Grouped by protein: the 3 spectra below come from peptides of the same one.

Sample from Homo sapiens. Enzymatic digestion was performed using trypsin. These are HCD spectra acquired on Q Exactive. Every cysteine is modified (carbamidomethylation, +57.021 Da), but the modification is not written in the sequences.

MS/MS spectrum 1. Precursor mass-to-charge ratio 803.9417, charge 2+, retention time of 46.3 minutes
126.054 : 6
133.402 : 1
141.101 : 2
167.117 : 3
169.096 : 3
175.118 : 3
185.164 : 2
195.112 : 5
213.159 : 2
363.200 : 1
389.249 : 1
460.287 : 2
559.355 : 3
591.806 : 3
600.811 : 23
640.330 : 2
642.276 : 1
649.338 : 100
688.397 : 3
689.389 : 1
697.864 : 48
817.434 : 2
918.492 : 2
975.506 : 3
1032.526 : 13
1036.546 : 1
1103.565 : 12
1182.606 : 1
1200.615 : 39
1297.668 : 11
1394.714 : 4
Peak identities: y1 +R (175.118), y3 +TI (389.249), y4 +A (460.287), y5 +V (559.355), y6 +E (688.397), y7 +E (817.434), y8 +T (918.492), y9 +G (975.506), y10 +G (1032.526), y11 +A (1103.565), y12 +P (1200.615), y12^2 (600.811), y13 +P (1297.668), y13^2 (649.338), y14 +P (1394.714), y14^2 (697.864), b2 +LV (213.159), b8 (689.389), y12-18 (1182.606), y12-18^2 (591.806), y13-18^2 (640.330), a2 (185.164), int PA-28 (141.101), int PP-28 (167.117), int PA (169.096), int PP (195.112), int PPPA (363.200)
Putative IDs: {"LVPPPAGGTEEVATIR": 0.99}

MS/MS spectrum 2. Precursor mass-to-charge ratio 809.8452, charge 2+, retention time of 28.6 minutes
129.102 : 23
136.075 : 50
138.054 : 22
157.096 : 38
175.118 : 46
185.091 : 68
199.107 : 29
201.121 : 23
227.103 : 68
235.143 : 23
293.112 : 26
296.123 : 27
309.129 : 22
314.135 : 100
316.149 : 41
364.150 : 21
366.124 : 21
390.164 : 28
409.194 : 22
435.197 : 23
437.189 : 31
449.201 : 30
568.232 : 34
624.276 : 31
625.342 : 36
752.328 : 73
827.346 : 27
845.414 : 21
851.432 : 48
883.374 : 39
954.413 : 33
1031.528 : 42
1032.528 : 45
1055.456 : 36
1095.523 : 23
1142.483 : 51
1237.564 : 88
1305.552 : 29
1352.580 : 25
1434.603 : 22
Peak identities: y3 +PEA (316.149), y7 (624.276), y9 +GA (752.328), y10 +M (883.374), y11 +A (954.413), y12 +T (1055.456), y13 +S (1142.483), y14 +Y (1305.552), y15 +E (1434.603), b2 +SP (185.091), b3 +E (314.135), y4-18 (435.197), b3-18 (296.123), a2 (157.096), int PE-28 (199.107), int PE (227.103), int EY (293.112), int GGGH (309.129), int PEY (390.164), Imm-Y (136.075)
Putative IDs: {"SPEYSTAMGAGGGHPEA": 0.99}

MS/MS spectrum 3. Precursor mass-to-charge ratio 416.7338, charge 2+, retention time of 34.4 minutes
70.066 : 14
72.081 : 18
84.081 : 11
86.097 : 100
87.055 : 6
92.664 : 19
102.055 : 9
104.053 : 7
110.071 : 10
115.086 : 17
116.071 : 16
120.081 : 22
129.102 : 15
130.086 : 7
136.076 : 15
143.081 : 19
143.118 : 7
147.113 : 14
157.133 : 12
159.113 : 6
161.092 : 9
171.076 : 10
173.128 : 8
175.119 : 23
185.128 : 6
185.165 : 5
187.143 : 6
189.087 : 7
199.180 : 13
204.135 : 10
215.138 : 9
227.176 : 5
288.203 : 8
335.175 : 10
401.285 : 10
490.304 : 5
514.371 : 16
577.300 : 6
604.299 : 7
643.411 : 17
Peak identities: y1 +K (147.113), y2 +G (204.135), y3 +M (335.175), y5 +LE (577.300), b2 +AA (143.081), y1-18 (129.102), y1-17 (130.086), a2 (115.086), Imm-K-17 (84.081), Imm-L/I (86.097), Imm-E (102.055), Imm-M (104.053)
Putative IDs: {"AALLEMGK": 0.99}

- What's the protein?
  Alpha-2-macroglobulin-like protein 1 (A2ML1, A8K2U0).

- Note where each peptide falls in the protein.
  LVPPPAGGTEEVATIR (82-97), SPEYSTAMGAGGGHPEA (698-714), AALLEMGK (1103-1110).

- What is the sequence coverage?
  3% (41 of 1454 residues).